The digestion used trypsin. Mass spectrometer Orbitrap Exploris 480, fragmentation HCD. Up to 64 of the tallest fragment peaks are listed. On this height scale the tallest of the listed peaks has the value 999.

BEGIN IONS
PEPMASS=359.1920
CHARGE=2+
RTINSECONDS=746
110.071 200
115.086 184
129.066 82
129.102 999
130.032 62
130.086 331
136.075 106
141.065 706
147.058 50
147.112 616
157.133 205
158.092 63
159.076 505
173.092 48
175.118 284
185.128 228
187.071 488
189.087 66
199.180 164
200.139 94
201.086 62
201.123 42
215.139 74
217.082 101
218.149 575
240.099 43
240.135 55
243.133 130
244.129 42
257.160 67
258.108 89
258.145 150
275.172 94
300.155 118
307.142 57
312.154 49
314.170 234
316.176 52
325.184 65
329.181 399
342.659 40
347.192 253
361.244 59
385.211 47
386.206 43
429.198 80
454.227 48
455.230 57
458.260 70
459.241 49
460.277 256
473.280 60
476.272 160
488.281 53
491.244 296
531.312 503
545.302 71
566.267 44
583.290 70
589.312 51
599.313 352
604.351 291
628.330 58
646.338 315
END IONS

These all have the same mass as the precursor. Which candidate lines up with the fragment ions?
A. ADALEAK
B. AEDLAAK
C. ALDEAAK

The peptide is ADALEAK (A).

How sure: 99%
Peaks accounted for: 129.102 (y1-H2O); 147.112 (y1); 218.149 (y2); 159.076 (a2); 531.312 (y5); 187.071 (b2); 329.181 (y3-H2O); 130.086 (y1-NH3); 646.338 (y6); 460.277 (y4); 347.192 (y3); 314.170 (int(ALE)); 185.128 (int(AL)); 157.133 (int(AL-CO)); 243.133 (int(LE)); 300.155 (int(DAL)); 200.139 (y2-H2O); 258.108 (b3); 429.198 (int(DALE)); 215.139 (int(LE-CO)); 201.086 (int(EA)); 628.330 (y6-H2O); 173.092 (int(EA-CO)); 240.099 (b3-H2O); 201.123 (y2-NH3)